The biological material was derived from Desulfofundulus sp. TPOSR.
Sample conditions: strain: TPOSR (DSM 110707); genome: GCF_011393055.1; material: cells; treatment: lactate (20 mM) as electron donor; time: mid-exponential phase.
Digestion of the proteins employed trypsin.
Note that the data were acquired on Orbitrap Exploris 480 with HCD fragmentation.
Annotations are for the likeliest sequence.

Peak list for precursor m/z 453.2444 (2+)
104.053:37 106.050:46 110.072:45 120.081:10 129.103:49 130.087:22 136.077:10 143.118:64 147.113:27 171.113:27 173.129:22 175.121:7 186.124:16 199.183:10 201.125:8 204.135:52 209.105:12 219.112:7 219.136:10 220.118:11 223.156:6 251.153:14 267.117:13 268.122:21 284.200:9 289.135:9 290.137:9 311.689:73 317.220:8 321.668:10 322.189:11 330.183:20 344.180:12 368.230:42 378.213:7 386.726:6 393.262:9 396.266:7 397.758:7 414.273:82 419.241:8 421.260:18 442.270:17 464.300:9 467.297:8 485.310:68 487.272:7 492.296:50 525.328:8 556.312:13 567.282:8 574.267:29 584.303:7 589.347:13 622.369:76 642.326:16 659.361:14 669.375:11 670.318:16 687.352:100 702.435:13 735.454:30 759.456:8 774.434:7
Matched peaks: 106.05 = y1 +S; 219.14 = y2 +I; 774.43 = y7; 574.27 = b5; 687.35 = b6 +L; 344.18 = b6^2+; 201.13 = y2-H2O; 322.19 = y6-NH3^2+; 659.36 = a6; 104.05 = imm(M)
Candidates, best first:
1. MNKAELIS (fairly confident, 95%)
Modified residues: none
Calculated monoisotopic mass: 904.4688 Da
Mass error: +6.0 ppm
Share of listed intensity explained: 19%
Bonds covered: 4 of 7
Termini: one end was not made by the enzyme